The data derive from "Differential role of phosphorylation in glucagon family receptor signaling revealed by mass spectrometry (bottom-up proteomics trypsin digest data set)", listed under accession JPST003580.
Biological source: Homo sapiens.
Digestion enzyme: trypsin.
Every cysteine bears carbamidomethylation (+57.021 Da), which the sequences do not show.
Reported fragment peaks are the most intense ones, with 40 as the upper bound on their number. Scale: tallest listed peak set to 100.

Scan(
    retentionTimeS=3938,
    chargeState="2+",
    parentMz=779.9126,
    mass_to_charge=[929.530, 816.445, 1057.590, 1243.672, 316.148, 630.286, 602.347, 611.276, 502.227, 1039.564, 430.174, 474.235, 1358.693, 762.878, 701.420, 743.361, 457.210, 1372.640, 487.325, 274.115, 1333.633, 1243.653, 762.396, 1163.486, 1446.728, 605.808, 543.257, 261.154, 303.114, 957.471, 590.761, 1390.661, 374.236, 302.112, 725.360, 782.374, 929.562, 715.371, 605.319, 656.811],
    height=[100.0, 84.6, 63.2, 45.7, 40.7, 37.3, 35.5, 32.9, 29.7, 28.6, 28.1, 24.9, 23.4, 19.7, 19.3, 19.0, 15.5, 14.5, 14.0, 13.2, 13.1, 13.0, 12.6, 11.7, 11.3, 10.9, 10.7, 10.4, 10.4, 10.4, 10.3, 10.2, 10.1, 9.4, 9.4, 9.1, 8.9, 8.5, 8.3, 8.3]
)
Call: SLDWQIDVDLLNK
Confidence: almost certain
Elemental formula: C70H111N17O23 | Error: +4.3 ppm | Matched intensity: 73% | Cleavages seen: 10 of 12 | Protein match: 26S proteasome non-ATPase regulatory subunit 6 (PSMD6, Q15008) | Taxon: Homo sapiens | Residues the ladder does not order: S1-L2, N12-K13
Peak identities: y2 (261.154), int. DW (302.112), b3 (316.148), y3 (374.236), int. DWQ (430.174), a4 (474.235), y4 (487.325), b4 (502.227), int. LDWQ (543.257), y5 (602.347), b5 (630.286), y6 (701.420), b6-H2O (725.360), b6 (743.361), y7 (816.445), y8 (929.530), b8 (957.471), y9-H2O (1039.564), y9 (1057.590), y10 (1243.672), y11 (1358.693)